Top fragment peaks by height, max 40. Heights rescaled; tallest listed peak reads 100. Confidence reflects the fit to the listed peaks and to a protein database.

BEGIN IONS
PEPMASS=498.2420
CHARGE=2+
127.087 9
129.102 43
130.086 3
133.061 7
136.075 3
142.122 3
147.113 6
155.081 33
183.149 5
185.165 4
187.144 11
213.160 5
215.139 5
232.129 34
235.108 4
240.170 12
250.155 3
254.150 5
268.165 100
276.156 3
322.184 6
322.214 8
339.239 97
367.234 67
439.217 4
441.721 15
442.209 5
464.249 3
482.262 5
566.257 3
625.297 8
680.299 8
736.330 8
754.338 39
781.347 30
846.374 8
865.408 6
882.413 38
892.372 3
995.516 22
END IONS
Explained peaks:
ion	m/z
y2 +FR	322.18
y4 +ED	566.26
y5 +N	680.30
y6 +T	781.35
b2 +IT	215.14
a2	187.14
Assignment: ITTNEDFR
ID confidence: more likely than not
Next best: none
Observed mass: 994.469 Da

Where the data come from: The sample derives from Homo sapiens. Experimental condition: material: cell lysate immunoprecipitate; genotype: USP20-Flag overexpression; treatment: control IgG pull-down. Digestion of the proteins employed trypsin. Analysis was carried out on Orbitrap Exploris 480. Fragments with a clear isotope pattern were recalculated as singly charged ions.